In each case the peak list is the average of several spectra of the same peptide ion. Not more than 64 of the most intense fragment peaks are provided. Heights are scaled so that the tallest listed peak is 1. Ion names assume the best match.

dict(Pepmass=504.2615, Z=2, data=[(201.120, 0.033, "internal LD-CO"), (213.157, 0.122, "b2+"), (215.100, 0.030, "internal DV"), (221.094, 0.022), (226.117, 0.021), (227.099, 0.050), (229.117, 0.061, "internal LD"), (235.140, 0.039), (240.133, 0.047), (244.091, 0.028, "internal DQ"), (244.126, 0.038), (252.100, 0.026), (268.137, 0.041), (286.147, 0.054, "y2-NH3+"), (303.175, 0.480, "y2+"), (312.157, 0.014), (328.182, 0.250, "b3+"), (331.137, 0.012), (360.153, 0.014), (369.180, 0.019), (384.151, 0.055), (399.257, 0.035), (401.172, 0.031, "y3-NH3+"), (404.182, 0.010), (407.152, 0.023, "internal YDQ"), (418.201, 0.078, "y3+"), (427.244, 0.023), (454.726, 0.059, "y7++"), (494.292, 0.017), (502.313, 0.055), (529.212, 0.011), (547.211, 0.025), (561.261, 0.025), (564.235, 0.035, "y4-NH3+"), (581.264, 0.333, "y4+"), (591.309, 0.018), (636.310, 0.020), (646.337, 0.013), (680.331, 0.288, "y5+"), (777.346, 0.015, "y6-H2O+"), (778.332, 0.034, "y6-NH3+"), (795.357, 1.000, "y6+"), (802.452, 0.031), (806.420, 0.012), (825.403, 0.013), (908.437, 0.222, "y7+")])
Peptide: VLDVYDQR (0.99)
Modified residues: none
Bonds covered: 6 of 7

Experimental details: The specimen is from Zea mays. Fragmentation technique: CID.